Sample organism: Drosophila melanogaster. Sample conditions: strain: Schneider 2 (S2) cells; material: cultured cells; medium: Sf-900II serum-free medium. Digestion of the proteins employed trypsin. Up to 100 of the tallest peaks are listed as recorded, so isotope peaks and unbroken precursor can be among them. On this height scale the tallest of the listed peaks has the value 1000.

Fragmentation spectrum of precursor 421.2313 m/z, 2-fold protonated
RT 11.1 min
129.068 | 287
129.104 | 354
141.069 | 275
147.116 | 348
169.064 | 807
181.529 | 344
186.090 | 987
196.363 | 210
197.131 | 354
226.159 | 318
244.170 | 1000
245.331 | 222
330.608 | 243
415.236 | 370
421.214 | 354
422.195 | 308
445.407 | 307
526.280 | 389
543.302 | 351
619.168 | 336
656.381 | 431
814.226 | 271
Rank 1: GQIQGNPK (probable, 90%)
Monoisotopic mass: 840.4454 Da
Explained intensity: 41%
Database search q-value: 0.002
Order not fixed by the main ion series: G1-Q2, I3-Q4, G5-N6, P7-K8
What each peak is:
y2+	244.170
y4+	415.236
y6+	656.381
b2+	186.090
b2-NH3+	169.064